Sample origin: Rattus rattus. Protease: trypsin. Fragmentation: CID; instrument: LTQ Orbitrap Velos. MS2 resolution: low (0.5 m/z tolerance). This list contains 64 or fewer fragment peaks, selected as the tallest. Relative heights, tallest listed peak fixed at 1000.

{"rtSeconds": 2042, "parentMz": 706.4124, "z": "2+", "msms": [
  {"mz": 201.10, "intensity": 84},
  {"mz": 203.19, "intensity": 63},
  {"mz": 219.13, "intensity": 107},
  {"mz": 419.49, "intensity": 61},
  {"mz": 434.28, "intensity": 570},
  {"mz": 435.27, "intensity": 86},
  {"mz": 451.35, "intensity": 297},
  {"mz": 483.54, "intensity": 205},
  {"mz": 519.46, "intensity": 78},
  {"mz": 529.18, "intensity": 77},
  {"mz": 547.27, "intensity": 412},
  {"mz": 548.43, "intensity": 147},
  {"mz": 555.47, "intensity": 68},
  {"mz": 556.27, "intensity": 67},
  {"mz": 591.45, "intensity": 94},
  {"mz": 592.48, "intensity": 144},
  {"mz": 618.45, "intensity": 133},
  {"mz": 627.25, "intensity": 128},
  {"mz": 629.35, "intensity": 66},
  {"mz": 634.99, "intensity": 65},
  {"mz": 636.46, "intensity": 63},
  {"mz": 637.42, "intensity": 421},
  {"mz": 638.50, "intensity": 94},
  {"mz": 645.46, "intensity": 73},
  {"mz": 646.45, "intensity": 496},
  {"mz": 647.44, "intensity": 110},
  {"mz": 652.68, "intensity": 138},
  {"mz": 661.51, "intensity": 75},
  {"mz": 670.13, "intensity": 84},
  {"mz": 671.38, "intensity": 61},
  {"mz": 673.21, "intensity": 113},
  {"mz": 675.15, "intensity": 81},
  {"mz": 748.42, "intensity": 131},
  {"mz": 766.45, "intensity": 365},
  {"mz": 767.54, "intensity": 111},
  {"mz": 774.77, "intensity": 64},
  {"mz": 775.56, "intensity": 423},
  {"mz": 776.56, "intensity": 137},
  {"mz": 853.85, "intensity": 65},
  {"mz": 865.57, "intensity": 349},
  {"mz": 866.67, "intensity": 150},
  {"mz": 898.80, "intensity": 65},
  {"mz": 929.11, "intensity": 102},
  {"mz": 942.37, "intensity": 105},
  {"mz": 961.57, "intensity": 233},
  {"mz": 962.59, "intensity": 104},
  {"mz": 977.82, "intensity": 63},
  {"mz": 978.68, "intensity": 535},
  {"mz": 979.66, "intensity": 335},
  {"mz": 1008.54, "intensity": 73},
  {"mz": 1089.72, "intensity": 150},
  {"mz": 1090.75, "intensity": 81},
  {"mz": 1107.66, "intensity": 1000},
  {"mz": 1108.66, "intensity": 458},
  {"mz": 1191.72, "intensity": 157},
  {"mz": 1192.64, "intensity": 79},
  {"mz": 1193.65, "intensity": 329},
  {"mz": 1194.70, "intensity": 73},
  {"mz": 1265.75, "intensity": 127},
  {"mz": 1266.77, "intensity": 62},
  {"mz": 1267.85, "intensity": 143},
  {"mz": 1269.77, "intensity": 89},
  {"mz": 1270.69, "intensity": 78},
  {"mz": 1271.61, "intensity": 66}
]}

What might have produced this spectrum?
* (itraq8)-ELVEGEK(itraq8) (confidence 98%)

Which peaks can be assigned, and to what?
451.35 y(1); 637.42 y(3); 766.45 y(4); 865.57 y(5); 978.68 y(6); 434.28 b(1); 547.27 b(2); 646.45 b(3); 775.56 b(4); 961.57 b(6); 748.42 y(4)-18; 519.46 a(2); 618.45 a(3); 435.27 b(1) isotope; 548.43 b(2) isotope; 638.50 y(3) isotope; 647.44 b(3) isotope; 767.54 y(4) isotope; 776.56 b(4) isotope; 866.67 y(5) isotope; 962.59 b(6) isotope; 979.66 y(6) isotope